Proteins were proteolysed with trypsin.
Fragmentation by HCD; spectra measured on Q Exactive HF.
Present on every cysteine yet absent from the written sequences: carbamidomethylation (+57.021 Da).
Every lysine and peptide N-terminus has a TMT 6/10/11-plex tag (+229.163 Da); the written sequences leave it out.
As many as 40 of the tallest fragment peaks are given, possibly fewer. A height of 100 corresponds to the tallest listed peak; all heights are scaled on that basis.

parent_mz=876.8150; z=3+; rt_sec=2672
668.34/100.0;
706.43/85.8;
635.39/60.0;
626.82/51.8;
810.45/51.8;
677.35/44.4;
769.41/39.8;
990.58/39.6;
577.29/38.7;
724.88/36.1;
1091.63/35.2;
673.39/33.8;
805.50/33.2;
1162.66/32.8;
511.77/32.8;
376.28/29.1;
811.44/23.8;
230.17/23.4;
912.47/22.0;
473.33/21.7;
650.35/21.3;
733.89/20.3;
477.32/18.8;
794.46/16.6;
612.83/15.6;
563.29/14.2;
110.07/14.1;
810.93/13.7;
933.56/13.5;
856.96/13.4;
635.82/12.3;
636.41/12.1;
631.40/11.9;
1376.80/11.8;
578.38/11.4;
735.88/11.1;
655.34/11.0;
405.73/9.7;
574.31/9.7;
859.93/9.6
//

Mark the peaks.
376.28: y(1), 477.32: y(2), 578.38: y(3), 635.39: y(4), 706.43: y(5), 805.50: y(6), 933.56: y(7), 990.58: y(8), 1091.63: y(9), 1162.66: y(10), 1376.80: y(12), 673.39: b(4), 810.45: b(5), 405.73: b(5)^2, 511.77: b(7)^2, 577.29: b(8)^2, 626.82: b(9)^2, 677.35: b(10)^2, 733.89: b(11)^2, 769.41: b(12)^2, 912.47: b(15)^2, 668.34: b(10)-18^2, 724.88: b(11)-18^2, 810.93: b(13)-18^2, 110.07: imm. H, 230.17: cleaved tag

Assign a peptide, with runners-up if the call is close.
CLAVHPDMVTIATGQVAGTTK
Reliability: firm, 99%
Also possible: -